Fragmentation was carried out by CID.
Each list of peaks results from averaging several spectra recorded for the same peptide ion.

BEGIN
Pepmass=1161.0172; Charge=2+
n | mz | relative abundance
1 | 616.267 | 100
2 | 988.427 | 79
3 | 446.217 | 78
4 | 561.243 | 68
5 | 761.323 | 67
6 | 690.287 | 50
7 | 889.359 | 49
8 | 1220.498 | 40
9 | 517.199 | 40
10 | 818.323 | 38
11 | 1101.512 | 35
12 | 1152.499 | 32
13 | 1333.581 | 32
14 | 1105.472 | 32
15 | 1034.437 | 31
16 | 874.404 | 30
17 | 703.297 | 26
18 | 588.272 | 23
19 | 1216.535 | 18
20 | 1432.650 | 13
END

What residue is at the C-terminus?
Lysine, written K.

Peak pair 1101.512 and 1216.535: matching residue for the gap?
A gap of 115.023 fits aspartate (D), residue mass 115.027.

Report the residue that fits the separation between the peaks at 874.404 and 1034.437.
The interval measures 160.033 and matches cysteine (C) with carbamidomethylation, residue mass 160.031.

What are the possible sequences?
* LC(+57.02)DQVSDAVLDAC(+57.02)LAEDPDSK | 0.99

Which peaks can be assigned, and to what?
y4 (446.217); b4 (517.199); y5 (561.243); a5 (588.272); b5 (616.267); y6 (690.287); b6 (703.297); y7 (761.323); b7 (818.323); y8 (874.404); b8 (889.359); b9 (988.427); y9 (1034.437); b10 (1101.512); y10 (1105.472); prec-17^2 (1152.499); b11 (1216.535); y11 (1220.498); y12 (1333.581); y13 (1432.650)

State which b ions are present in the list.
b4, b5, b6, b7, b8, b9, b10 and b11.

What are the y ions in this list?
y4, y5, y6, y7, y8, y9, y10, y11, y12 and y13.